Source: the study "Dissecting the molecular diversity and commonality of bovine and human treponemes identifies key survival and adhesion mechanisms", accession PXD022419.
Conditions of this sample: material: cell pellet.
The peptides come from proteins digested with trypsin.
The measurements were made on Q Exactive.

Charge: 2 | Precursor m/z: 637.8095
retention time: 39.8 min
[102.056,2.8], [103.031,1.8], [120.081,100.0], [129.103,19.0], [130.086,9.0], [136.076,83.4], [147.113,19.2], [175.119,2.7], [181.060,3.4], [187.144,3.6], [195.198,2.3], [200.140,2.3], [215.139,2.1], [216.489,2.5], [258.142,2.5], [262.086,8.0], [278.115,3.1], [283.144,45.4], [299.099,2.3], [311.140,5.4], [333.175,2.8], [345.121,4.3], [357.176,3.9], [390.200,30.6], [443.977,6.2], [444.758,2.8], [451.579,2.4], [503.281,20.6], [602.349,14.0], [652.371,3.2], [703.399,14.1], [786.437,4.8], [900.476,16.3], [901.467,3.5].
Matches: {"FYNM[+15.9949]TVLGGEK": "99%"}
Chemical formula: C57H87N13O18S
Calculated mass: 1273.6013 Da
Explained intensity: 90%
Cleavages seen: 7 of 10
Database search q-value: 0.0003
Residues the ladder does not order: F1-Y2, N3-M4, G9-E10
Fragment matches:
[102.056,2.8] = E immonium, [103.031,1.8] = n/a, [120.081,100.0] = F immonium, [129.103,19.0] = y1-H2O, [130.086,9.0] = y1-NH3, [136.076,83.4] = Y immonium, [147.113,19.2] = y1, [175.119,2.7] = n/a, [181.060,3.4] = n/a, [187.144,3.6] = n/a, [195.198,2.3] = n/a, [200.140,2.3] = n/a, [215.139,2.1] = n/a, [216.489,2.5] = n/a, [258.142,2.5] = y2-H2O, [262.086,8.0] = int NM[+15.9949], [278.115,3.1] = int YN, [283.144,45.4] = a2, [299.099,2.3] = n/a, [311.140,5.4] = b2, [333.175,2.8] = y3, [345.121,4.3] = n/a, [357.176,3.9] = int LGGE, [390.200,30.6] = y4, [443.977,6.2] = n/a, [444.758,2.8] = n/a, [451.579,2.4] = n/a, [503.281,20.6] = y5, [602.349,14.0] = y6, [652.371,3.2] = n/a, [703.399,14.1] = y7, [786.437,4.8] = y8-CH4SO, [900.476,16.3] = y9-CH4SO, [901.467,3.5] = n/a.